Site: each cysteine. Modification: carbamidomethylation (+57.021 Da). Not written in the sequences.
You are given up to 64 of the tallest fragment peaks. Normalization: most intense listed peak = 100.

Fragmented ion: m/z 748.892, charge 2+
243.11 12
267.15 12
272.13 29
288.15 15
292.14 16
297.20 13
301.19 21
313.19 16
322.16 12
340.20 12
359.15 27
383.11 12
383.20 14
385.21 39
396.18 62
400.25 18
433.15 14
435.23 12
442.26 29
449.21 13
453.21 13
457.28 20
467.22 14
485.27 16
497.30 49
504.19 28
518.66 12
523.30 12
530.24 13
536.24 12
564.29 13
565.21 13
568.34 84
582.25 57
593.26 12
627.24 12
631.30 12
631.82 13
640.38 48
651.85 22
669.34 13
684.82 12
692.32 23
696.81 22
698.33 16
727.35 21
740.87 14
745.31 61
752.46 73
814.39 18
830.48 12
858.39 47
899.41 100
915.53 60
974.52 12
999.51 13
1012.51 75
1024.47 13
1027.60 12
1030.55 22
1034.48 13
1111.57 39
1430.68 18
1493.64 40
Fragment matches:
mz,ion
568.34,y6
752.46,y8
396.18,b4
745.31,b7
915.53,y9
582.25,b6
497.30,y5
858.39,b8
1030.55,y10
301.19,y3
400.25,y4
467.22,b5
449.21,b5-H2O
565.21,b6-NH3
243.11,internal NGA
Possible identities:
1) [-17.0265]-QINGADYLAAPVPGK | 99%
Modifications: cyclisation to pyroglutamate on the N-terminus
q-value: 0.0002
Species: Escherichia coli
Observed mass: 1495.769 Da
Order not shown by the fragments: Q1-G4, P13-K15

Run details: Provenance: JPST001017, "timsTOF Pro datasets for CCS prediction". The sample comes from Escherichia coli. The sample: run type: fraction series; extract: tryptic digest, SCX StageTip fractionation; fraction: SCX fraction 2. Proteolysis was carried out with trypsin. Mass spectrometer: timsTOF Pro.